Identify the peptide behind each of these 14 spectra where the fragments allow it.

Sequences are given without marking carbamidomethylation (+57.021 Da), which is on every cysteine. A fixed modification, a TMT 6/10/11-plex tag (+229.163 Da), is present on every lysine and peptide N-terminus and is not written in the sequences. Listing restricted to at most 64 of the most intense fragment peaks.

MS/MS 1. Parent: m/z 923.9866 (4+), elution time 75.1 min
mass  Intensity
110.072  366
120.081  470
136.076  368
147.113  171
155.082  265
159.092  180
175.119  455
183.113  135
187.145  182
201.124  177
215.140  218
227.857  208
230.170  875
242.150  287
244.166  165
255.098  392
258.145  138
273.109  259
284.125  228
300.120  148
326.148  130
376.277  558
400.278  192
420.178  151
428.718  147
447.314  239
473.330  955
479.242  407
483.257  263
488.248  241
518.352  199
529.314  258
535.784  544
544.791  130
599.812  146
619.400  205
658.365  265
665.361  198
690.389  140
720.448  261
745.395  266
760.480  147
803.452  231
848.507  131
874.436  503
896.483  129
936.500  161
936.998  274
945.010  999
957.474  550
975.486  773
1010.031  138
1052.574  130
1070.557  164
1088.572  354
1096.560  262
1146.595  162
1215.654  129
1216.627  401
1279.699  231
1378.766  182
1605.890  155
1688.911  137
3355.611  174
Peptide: AVEESETLQLAVSSEPGEGGIVNLNEYNKR selected as M+2 [very high]
Mods: only the fixed ones
Taxon: Drosophila melanogaster
Measured neutral mass: 3691.917 Da (M+2 peak)
Assignments: 945.010 y15^2; 230.170 tag ion; 975.486 b7; 957.474 b7-H2O; 874.436 b6; 175.119 y1; 1216.627 b9; 136.076 immonium Y; 1088.572 b8; 936.998 y15-NH3^2+i; 745.395 b5; 658.365 b4; 1096.560 y18^2; 529.314 b3; 1279.699 y8; 803.452 y12^2; 284.125 internal EPG; 400.278 b2; 1378.766 y9; 1070.557 b8-H2O; 936.500 y15-NH3^2; 1605.890 y12; 258.145 internal AVS; 1052.574 y6; 896.483 y14^2

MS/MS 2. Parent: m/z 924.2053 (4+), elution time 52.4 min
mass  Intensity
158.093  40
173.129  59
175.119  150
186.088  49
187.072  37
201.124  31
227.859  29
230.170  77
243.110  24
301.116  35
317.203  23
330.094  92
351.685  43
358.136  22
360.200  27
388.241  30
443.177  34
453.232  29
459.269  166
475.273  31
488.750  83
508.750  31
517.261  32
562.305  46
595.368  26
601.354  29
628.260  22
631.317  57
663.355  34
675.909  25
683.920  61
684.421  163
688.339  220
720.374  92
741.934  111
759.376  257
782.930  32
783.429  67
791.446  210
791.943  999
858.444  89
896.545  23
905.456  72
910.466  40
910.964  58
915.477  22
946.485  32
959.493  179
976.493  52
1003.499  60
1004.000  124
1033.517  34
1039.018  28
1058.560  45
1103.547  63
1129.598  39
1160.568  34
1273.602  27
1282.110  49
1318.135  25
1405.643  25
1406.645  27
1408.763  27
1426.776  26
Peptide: SASSTGANAGAGEDGKADAQN[Deamidated]GGEAVTVAGGDVGGAR selected as M+2 [low] or SASSTGANAGAGEDGKADAQNGGEAVTVAGGDVGGAR selected as M+3 [very low] or SASSTGANAGAGEDGKADAQ[Deamidated]NGGEAVTVAGGDVGGAR selected as M+2 [very low]
The extra dalton could be deamidation or an isotope peak.
Taxon: Drosophila melanogaster
Measured neutral mass: 3692.792 Da (M+2 peak)
Assignments (first sequence): 759.376 y9; 688.339 y8; 959.493 y11; 459.269 y5; 175.119 y1; 1004.000 b18^2+i; 720.374 b6; 858.444 y10; 230.170 tag ion; 905.456 b8; 1003.499 b18^2; 173.129 internal VT-CO; 910.964 b16^2+i; 631.317 y7; 976.493 b9; 1282.110 b24^2; 186.088 internal AN; 562.305 b4; 1058.560 y12; 910.466 b16^2; 158.093 y1-NH3; 1129.598 y13; 187.072 internal GE; 301.116 internal QN[Deamidated]G; 1160.568 b21^2; 663.355 b5; 1033.517 b10; 201.124 internal VT; 475.273 b3; 388.241 b2; 601.354 internal DGKA; 1039.018 b19^2; 1406.645 b14+i; 360.200 y4; 1405.643 b14; 243.110 internal GAN; 317.203 b1; 358.136 internal QN[Deamidated]GG

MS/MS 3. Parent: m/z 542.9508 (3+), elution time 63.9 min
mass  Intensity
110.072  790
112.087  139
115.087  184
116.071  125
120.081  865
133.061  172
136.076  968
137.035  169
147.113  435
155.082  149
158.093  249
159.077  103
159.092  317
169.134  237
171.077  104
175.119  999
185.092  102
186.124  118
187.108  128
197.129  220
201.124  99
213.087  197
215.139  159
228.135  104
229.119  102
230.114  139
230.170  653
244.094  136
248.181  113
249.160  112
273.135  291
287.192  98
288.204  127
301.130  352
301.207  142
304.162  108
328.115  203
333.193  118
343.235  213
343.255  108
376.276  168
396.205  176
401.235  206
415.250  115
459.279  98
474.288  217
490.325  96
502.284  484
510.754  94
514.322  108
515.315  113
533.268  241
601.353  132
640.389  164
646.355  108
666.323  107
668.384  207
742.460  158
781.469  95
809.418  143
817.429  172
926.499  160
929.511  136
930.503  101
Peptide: GNTVTDYLTQER selected as M+1 [very high]
Mods: only the fixed ones
Measured neutral mass: 1625.831 Da (M+1 peak)
Assignments: 175.119 y1; 136.076 immonium Y; 230.170 tag ion; 502.284 b3; 158.093 y1-NH3; 533.268 y4; 474.288 a3; 401.235 b2; 396.205 y6-H2O^2; 817.429 b6; 809.418 y6; 112.087 immonium R-NH3; 601.353 b4; 304.162 y2; 646.355 y5; 287.192 b1

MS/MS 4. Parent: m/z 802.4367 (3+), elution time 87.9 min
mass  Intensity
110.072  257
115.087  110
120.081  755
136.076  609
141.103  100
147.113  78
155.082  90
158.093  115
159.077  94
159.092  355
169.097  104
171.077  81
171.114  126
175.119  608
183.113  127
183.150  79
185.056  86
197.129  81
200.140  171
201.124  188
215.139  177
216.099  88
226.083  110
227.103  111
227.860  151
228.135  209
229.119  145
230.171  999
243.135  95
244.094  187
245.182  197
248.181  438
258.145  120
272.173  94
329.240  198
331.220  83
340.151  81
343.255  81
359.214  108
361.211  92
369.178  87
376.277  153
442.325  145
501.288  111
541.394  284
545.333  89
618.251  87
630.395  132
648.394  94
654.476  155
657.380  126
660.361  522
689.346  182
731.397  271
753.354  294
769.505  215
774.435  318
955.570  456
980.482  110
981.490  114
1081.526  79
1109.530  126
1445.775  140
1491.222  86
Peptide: VLVLDADLNLENIGTEYQR selected as M+1 [very high]
Mods: only the fixed ones
Taxon: Drosophila melanogaster
Measured neutral mass: 2404.288 Da (M+1 peak)
Assignments: 230.171 tag ion; 136.076 immonium Y; 175.119 y1; 955.570 b7; 753.354 y6; 541.394 b3; 769.505 b5; 329.240 b1; 654.476 b4; 442.325 b2; 1109.530 y9; 158.093 y1-NH3; 981.490 y8+i; 980.482 y8

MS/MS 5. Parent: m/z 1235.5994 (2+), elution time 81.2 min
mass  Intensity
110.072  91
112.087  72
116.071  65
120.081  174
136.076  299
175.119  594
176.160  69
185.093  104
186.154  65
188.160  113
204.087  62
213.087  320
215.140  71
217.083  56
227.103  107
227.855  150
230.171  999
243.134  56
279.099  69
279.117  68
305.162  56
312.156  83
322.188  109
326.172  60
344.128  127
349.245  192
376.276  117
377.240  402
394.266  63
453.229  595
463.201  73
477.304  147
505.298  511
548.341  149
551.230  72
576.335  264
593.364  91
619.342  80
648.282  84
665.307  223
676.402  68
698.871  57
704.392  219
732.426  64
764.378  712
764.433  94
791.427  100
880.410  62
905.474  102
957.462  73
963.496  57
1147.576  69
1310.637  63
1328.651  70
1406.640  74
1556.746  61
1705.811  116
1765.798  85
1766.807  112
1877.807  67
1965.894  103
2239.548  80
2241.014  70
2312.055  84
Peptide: FQAQSNGTTYVYDVPDMFR selected as M+2 [moderate] or FQAQSN[Deamidated]GTTYVYDVPDMFR selected as M+1 [very low]
The extra dalton could be deamidation or an isotope peak.
Taxon: Drosophila melanogaster
Measured neutral mass: 2469.184 Da (M+2 peak)
Assignments (first sequence): 230.171 tag ion; 764.378 y6; 453.229 y3; 175.119 y1; 505.298 b2; 377.240 b1; 213.087 internal PD; 136.076 immonium Y; 576.335 b3; 665.307 y5; 704.392 b4; 349.245 a1; 120.081 immonium F; 548.341 a3; 477.304 a2; 344.128 internal PDM; 322.188 y2; 185.093 internal PD-CO; 905.474 b6; 791.427 b5; 648.282 y5-NH3; 312.156 internal DVP; 551.230 y4-NH3; 112.087 immonium R-NH3; 279.099 internal YD; 676.402 a4; 279.117 internal MF; 305.162 y2-NH3

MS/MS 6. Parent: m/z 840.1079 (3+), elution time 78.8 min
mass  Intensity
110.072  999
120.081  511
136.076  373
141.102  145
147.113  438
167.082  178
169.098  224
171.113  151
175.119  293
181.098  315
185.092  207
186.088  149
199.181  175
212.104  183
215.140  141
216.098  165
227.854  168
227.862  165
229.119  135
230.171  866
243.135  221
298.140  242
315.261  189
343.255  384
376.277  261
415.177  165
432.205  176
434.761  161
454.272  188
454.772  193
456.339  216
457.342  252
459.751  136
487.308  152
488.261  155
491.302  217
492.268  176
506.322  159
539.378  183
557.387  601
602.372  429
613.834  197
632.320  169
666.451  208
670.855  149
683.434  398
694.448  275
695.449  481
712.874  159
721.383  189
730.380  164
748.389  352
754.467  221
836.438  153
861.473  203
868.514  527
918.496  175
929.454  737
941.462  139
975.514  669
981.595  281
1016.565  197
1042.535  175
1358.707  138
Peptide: LACSSLGGLEASVLPAEVTPCR selected as M+2 [high]
Mods: only the fixed ones
Taxon: Drosophila melanogaster
Measured neutral mass: 2517.302 Da (M+2 peak)
Assignments: 230.171 tag ion; 929.454 y8; 975.514 b8; 343.255 b1; 748.389 b5; 175.119 y1; 298.140 internal PAE; 861.473 b6; 315.261 a1; 432.205 y3; 918.496 b7; 1042.535 y9; 632.320 y5; 415.177 y3-NH3; 730.380 b5-H2O

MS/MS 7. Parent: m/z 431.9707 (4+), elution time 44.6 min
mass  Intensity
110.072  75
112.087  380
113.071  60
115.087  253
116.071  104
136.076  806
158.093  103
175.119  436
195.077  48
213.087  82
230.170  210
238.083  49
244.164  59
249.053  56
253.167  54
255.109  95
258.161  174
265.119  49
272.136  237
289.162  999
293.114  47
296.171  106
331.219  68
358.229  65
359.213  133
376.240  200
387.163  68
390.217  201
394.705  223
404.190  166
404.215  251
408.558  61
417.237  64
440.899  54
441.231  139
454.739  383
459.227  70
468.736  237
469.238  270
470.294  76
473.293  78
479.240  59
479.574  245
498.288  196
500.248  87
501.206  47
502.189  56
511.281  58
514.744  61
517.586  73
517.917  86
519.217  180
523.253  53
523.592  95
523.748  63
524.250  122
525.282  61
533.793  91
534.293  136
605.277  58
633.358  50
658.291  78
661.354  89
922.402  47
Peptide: ERYEELRDDNR selected as M+1 [very high]
Mods: only the fixed ones
Taxon: Drosophila melanogaster
Measured neutral mass: 1723.854 Da (M+1 peak)
Assignments: 289.162 y2; 136.076 immonium Y; 175.119 y1; 112.087 immonium R-NH3; 469.238 b5^2+i; 404.215 b4^2; 479.574 b9^3+i; 272.136 y2-NH3; 468.736 b5^2; 394.705 y6^2; 230.170 tag ion; 498.288 b2-NH3; 519.217 y4; 258.161 b2^2; 404.190 y3; 441.231 b8^3+i; 359.213 b1; 524.250 y8^2+i; 158.093 y1-NH3; 661.354 b3-NH3; 500.248 internal LRDD; 658.291 y5-NH3; 459.227 y7^2; 387.163 y3-NH3; 331.219 a1; 523.748 y8^2; 514.744 y8-H2O^2; 525.282 b6^2; 479.240 b9^3; 605.277 y9^2; 502.189 y4-NH3; 440.899 b8^3; 265.119 internal YE-CO; 293.114 internal YE; 501.206 y4-H2O

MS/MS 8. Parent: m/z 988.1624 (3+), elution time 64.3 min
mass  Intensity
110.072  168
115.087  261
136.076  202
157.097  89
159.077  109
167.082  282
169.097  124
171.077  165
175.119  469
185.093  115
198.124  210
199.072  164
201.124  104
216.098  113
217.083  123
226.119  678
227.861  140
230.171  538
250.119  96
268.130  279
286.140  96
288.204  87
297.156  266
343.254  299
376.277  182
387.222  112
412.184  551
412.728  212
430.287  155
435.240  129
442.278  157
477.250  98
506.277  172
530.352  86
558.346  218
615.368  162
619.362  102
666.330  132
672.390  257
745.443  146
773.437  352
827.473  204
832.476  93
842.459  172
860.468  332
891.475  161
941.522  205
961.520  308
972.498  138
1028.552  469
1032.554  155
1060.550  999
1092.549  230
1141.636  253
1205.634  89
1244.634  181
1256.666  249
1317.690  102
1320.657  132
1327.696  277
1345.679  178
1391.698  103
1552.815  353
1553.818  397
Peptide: LSQGGTSEAPSTPQADLSNGNTLAM[Oxidation]IR selected as M+1 [high] or LSQGGTSEAPSTPQ[Deamidated]ADLSNGNTLAM[Oxidation]IR [very low]
The extra dalton could be deamidation or an isotope peak.
Mods: oxidation on M25
Taxon: Drosophila melanogaster
Measured neutral mass: 2961.465 Da (M+1 peak)
Assignments (first sequence): 1060.550 b9; 412.184 internal PQAD; 230.171 tag ion; 1028.552 y10-CH4SO; 175.119 y1; 1553.818 y15-CH4SO+i; 1552.815 y15-CH4SO; 773.437 b6; 860.468 b7; 343.254 b1; 268.130 internal PST-H2O; 1327.696 y13-CH4SO; 297.156 internal PQA; 672.390 b5; 1141.636 y11-CH4SO; 1256.666 y12-CH4SO; 1092.549 y10; 558.346 b3; 941.522 y9-CH4SO; 827.473 y8-CH4SO; 1244.634 b11; 1345.679 b12; 506.277 y4; 842.459 b7-H2O; 615.368 b4; 891.475 y8; 442.278 y4-CH4SO; 430.287 b2; 1032.554 a9; 745.443 a6; 1320.657 y12; 435.240 y3; 216.098 internal GGT; 1391.698 y13; 1317.690 a12; 619.362 y5; 286.140 internal PST; 832.476 a7; 1205.634 y11; 288.204 y2; 530.352 a3

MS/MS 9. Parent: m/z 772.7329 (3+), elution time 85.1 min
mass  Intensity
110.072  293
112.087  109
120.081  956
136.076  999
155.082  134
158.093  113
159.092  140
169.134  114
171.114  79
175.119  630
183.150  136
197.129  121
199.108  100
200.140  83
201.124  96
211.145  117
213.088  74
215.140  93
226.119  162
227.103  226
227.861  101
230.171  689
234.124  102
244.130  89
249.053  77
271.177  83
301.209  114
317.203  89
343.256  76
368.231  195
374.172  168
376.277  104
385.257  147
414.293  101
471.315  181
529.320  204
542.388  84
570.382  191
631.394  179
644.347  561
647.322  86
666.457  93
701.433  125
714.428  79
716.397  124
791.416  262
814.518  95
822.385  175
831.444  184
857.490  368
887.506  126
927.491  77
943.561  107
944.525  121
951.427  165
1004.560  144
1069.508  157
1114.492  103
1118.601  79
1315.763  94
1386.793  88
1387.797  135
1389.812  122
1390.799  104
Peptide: ALGVPTSDYSFEDVIVMSR selected as M+1 [low]
Measured neutral mass: 2315.177 Da (M+1 peak)
Assignments: 136.076 immonium Y; 120.081 immonium F; 230.171 tag ion; 175.119 y1; 570.382 b4; 471.315 b3; 301.209 b1; 158.093 y1-NH3; 112.087 immonium R-NH3; 414.293 b2; 542.388 a4

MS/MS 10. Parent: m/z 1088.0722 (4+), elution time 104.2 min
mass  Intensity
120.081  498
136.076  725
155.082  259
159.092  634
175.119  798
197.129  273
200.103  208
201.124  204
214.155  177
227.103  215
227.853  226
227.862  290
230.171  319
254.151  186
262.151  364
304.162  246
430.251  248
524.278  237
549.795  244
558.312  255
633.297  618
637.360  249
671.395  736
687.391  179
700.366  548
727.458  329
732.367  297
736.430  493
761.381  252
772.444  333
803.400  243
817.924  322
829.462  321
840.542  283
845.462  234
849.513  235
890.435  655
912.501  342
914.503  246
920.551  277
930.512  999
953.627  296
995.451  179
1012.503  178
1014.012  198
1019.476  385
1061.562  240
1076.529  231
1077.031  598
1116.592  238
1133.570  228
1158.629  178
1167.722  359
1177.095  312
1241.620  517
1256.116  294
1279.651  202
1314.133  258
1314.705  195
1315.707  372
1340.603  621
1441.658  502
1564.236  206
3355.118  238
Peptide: QSLEASLAETEGRYCVQLSQIQAQISALEEQLQQIR selected as M+2 [low] or QSLEASLAETEGRYCVQ[Deamidated]LSQIQAQISALEEQLQQIR selected as M+1 [very low]
The extra dalton could be deamidation or an isotope peak.
Measured neutral mass: 4348.260 Da (M+2 peak)
Assignments (first sequence): 175.119 y1; 136.076 immonium Y; 1077.031 b17^2+i; 1315.707 y11+i; 230.171 tag ion; 914.503 y7; 845.462 b6; 1076.529 b17^2; 1314.705 y11; 687.391 b4; 1012.503 b16^2; 1158.629 b9

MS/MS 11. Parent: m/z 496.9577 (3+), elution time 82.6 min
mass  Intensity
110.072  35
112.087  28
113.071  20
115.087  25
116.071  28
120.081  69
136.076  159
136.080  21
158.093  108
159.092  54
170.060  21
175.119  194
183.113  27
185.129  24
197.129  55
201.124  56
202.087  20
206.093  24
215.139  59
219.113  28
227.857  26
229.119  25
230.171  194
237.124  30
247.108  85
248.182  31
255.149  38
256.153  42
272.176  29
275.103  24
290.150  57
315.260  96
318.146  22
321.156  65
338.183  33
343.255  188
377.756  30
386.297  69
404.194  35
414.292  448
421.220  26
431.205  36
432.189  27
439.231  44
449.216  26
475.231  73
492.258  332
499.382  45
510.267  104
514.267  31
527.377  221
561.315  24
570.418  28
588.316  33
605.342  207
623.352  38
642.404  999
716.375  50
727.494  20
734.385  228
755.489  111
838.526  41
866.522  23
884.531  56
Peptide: no reliable match
Measured neutral mass: 1487.851 Da

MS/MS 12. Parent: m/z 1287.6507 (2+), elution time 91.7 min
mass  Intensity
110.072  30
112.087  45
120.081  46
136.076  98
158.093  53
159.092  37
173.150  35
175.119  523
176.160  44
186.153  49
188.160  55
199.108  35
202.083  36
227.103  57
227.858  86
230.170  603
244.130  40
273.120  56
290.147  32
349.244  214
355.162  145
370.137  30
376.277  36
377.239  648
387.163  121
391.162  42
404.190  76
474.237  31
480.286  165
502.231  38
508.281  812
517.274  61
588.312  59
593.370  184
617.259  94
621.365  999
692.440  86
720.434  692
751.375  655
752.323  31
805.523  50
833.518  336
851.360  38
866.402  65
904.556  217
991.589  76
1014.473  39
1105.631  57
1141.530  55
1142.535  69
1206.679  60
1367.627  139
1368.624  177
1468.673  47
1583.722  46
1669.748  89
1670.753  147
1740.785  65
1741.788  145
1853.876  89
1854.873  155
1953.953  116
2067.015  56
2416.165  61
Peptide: FMLVLASNTPEQFDYAINDR selected as M+1 [very high]
Mods: only the fixed ones
Taxon: Drosophila melanogaster
Measured neutral mass: 2573.287 Da (M+1 peak)
Assignments: 621.365 b3; 508.281 b2; 720.434 b4; 751.375 y6; 377.239 b1; 230.170 tag ion; 175.119 y1; 833.518 b5; 904.556 b6; 349.244 a1; 593.370 a3; 1368.624 y11+i; 480.286 a2; 1854.873 y16+i; 1670.753 y14+i; 355.162 internal PEQ; 1741.788 y15+i; 1367.627 y11; 387.163 y3-NH3; 136.076 immonium Y; 617.259 internal PEQFD; 1669.748 y14; 1853.876 y16; 692.440 a4; 404.190 y3; 991.589 b7; 1142.535 y9+i; 866.402 y7; 1740.785 y15; 517.274 y4; 1206.679 b9; 588.312 y5; 1105.631 b8; 227.103 internal PE; 273.120 y2-NH3; 1141.530 y9; 158.093 y1-NH3; 805.523 a5; 1468.673 y12; 120.081 immonium F; 112.087 immonium R-NH3; 391.162 internal QFD; 502.231 internal PEQF; 202.083 internal SN; 199.108 internal TP; 290.147 y2

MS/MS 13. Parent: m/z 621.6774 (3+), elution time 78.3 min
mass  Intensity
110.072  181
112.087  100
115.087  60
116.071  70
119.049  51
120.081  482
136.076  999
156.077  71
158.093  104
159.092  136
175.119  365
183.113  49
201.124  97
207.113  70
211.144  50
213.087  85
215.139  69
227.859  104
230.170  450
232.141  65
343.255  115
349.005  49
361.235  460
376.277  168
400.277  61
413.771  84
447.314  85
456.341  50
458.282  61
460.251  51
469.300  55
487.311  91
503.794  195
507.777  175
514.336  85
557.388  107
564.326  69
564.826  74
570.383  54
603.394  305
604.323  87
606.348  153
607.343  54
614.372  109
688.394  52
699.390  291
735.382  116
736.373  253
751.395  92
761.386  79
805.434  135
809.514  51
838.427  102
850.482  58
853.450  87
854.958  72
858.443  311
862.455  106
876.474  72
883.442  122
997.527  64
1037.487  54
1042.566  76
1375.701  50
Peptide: LIRVDWDAGFVEGR selected as M+1 [very high]
Mods: only the fixed ones
Taxon: Drosophila melanogaster
Measured neutral mass: 1862.010 Da (M+1 peak)
Assignments: 120.081 immonium F; 230.170 tag ion; 175.119 y1; 159.092 immonium W; 735.382 y7; 343.255 b1; 158.093 y1-NH3; 112.087 immonium R-NH3; 413.771 b5^2; 564.826 b7^2+i; 564.326 b7^2; 232.141 y2; 460.251 y4; 809.514 b5-NH3; 456.341 b2

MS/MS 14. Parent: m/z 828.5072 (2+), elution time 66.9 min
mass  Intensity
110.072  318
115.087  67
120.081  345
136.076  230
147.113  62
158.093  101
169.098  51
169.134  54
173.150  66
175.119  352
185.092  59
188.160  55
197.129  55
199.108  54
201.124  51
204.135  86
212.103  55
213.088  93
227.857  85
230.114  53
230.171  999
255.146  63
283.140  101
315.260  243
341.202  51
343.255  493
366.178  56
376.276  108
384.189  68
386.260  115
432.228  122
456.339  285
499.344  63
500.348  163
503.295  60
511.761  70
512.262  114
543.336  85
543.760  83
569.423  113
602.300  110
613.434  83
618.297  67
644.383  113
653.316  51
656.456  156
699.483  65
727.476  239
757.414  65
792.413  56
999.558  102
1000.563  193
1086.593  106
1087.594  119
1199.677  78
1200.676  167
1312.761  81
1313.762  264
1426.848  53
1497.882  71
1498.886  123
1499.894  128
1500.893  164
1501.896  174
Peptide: IILSPGQTIVTQR selected as M+1 [very high]
Mods: only the fixed ones
Taxon: Drosophila melanogaster
Measured neutral mass: 1655.000 Da (M+1 peak)
Assignments: 230.171 tag ion; 343.255 b1; 175.119 y1; 456.339 b2; 1313.762 y12+i; 315.260 a1; 1000.563 y9+i; 1200.676 y11+i; 656.456 b4; 1087.594 y10+i; 569.423 b3; 1086.593 y10; 999.558 y9; 283.140 internal PGQ; 158.093 y1-NH3; 1312.761 y12; 1199.677 y11; 384.189 internal PGQT; 503.295 y4

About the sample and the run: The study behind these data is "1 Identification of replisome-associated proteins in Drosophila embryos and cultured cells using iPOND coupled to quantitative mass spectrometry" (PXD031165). organism=Drosophila melanogaster. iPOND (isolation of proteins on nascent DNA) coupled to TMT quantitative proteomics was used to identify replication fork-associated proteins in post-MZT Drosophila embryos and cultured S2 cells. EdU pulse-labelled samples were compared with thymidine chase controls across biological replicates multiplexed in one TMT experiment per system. Sample conditions: extract: iPOND streptavidin pull-down of EdU-labelled nascent chromatin; multiplexed conditions: EdU pulse and thymidine chase replicates. The peptides come from proteins digested with trypsin. MS/MS fragmentation: HCD.